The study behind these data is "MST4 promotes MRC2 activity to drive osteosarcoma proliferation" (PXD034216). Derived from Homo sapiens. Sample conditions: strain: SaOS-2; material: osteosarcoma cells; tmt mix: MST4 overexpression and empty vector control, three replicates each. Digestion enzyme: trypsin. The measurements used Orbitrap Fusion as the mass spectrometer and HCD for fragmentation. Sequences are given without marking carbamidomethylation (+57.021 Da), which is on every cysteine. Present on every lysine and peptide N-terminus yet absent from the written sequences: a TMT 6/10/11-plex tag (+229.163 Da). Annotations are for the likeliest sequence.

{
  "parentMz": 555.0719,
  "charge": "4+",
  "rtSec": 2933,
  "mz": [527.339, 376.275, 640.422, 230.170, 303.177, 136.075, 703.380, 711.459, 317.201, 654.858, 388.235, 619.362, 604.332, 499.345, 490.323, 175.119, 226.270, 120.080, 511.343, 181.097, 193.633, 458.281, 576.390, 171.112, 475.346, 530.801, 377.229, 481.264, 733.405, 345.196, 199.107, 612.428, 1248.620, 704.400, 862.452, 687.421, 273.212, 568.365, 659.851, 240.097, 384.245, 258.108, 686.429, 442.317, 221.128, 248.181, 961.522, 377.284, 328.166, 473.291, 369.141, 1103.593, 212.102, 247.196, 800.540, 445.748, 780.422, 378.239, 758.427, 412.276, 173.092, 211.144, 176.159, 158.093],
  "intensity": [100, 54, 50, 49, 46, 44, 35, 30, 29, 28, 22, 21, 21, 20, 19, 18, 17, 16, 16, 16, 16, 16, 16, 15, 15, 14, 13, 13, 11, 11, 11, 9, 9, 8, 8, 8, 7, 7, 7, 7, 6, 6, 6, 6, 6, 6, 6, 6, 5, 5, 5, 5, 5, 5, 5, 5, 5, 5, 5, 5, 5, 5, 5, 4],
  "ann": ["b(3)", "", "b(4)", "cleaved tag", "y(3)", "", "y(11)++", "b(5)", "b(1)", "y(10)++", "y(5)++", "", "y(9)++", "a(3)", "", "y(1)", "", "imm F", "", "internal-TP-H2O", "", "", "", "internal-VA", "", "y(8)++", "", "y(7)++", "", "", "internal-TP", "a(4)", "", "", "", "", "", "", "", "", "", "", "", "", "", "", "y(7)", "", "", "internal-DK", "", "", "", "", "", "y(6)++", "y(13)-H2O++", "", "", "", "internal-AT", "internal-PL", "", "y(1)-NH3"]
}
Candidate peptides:
- SPLIATPTFVADKDGAR - high
Modified residues: only the fixed ones
Chemical formula: C94[13C]8H167N23[15N]2O29
Intensity explained: 58%
Bond coverage: 13 of 16
Species: Homo sapiens
Observed mass: 2216.258 Da
Order not shown by the fragments: P2-L3, K13-D14, G15-A16